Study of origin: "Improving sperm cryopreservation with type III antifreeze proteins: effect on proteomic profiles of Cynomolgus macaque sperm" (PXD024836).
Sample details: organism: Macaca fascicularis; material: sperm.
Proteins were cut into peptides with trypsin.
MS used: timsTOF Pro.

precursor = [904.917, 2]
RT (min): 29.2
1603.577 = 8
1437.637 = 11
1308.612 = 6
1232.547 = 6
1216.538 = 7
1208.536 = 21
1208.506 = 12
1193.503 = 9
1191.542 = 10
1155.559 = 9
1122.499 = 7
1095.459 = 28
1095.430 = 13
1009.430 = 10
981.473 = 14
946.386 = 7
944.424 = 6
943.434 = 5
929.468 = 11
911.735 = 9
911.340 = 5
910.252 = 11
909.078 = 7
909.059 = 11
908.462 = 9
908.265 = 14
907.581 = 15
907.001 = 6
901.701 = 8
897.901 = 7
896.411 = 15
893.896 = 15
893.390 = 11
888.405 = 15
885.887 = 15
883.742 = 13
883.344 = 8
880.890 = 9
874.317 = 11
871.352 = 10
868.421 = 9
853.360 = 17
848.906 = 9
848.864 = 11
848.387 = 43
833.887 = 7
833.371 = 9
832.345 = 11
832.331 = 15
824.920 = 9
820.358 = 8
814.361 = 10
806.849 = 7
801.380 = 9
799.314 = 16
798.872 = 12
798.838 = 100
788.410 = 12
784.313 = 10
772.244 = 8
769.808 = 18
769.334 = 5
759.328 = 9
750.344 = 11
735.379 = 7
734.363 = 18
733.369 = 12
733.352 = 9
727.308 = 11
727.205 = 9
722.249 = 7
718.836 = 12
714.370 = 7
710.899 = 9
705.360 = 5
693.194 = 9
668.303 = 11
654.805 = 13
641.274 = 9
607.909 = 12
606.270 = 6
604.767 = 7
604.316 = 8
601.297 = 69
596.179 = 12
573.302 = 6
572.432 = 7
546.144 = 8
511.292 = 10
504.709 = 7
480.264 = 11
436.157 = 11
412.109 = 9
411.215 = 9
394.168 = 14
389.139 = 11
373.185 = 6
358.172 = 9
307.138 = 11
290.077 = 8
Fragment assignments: b3 (373.185) | y9 2+ (504.709) | a5 (573.302) | b5 (601.297) | y11 2+ (604.767) | b6 (714.370) | y13 2+ (718.836) | y7 (733.369) | b14 2+ (769.334) | y14 2+ (798.838) | y8 (848.387) | precursor-NH3 2+ (896.411) | b8-H2O (943.434) | y10 (1095.459) | y11 (1208.536)
First choice: IVC[Carbamidomethyl]EVLSC[Carbamidomethyl]DHN[Ammonia-loss]GGLPR
Probability: 0.35
Observed mass: 1807.819 Da